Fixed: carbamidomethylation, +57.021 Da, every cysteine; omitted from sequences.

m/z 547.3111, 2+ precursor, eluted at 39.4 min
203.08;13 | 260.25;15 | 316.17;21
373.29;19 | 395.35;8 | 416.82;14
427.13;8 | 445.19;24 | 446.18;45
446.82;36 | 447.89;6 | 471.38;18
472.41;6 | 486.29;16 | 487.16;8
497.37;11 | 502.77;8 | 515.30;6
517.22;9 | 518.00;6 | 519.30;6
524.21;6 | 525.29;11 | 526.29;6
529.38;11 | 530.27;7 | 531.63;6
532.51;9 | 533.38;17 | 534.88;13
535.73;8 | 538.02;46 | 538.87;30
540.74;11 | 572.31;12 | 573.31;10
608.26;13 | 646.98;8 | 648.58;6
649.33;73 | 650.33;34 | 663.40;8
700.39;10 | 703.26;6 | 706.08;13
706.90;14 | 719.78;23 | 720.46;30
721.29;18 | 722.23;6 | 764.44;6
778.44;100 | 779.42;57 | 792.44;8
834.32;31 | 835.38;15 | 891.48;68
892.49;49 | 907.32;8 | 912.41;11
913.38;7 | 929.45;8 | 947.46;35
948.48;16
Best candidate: SDIEYILIK [99%]
Mass error: +0.9 ppm; Explained intensity: 60%; Protein: Laminin subunit alpha-1 (LAMA1, P25391); Protein positions: 1315-1323; Taxon: Homo sapiens; Neutral mass: 1092.608 Da; Cleavage: one end was not made by the enzyme
Interpreted peaks: 203.08: b2, 260.25: y2, 316.17: b3, 373.29: y3, 427.13: b4-H2O, 445.19: b4, 446.18: y7++, 486.29: y4, 538.02: precursor-H2O++, 608.26: b5, 649.33: y5, 650.33: y5 M+1, 703.26: b6-H2O, 778.44: y6, 779.42: y6 M+1, 834.32: b7, 835.38: b7 M+1, 891.48: y7, 892.49: y7 M+1, 929.45: b8-H2O, 947.46: b8, 948.48: b8 M+1

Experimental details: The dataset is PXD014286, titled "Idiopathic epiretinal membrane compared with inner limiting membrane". Origin (species): Homo sapiens. Sample conditions: material: epiretinal membrane; clinical group: idiopathic epiretinal membrane. Digestion was done with trypsin. The spectra come from Orbitrap Fusion, and fragmentation was by CID. Expect fragment mass errors of up to 0.5 m/z.